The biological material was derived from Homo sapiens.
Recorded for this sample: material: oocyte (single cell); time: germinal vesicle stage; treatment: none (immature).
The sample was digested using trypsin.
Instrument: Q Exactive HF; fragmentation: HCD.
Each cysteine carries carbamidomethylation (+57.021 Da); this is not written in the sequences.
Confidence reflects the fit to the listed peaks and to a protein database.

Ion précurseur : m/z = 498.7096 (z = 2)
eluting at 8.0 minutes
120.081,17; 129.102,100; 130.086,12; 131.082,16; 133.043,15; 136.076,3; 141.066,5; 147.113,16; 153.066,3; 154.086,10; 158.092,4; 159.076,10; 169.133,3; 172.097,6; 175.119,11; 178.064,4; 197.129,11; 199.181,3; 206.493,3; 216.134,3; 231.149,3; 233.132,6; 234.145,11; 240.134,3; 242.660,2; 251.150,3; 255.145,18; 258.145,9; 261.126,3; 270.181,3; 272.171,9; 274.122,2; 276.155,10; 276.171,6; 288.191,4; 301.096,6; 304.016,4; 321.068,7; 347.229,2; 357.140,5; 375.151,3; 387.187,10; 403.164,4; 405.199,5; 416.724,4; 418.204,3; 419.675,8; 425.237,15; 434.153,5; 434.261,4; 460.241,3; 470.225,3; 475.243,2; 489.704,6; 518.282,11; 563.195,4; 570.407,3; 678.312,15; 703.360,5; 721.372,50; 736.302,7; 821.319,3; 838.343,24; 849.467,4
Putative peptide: GTCCLEEK
Confidence in the match: 99%
Mods: only the fixed ones | Elemental formula: C38H65N11O16S2 | Error: -0.6 ppm | Explained intensity: 51% | Cleavages seen: 6 of 7 | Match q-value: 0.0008 | Protein's organism: Homo sapiens | Order not fixed by the main ion series: G1-T2
Fragment matches: y1-H2O = 129.10, y1-NH3 = 130.09, a2 = 131.08, C(cam) immonium = 133.04, b2-H2O = 141.07, y1 = 147.11, b2 = 159.08, y2-H2O = 258.15, y2 = 276.16, b3-H2O = 301.10, y3-H2O = 387.19, internal-CLE = 403.16, y3 = 405.20, y6^2+ = 419.68, internal-CCL = 434.15, parent-H2O^2+ = 489.70, y4 = 518.28, internal-CCLE = 563.20, y5 = 678.31, y6-NH3 = 821.32, y6 = 838.34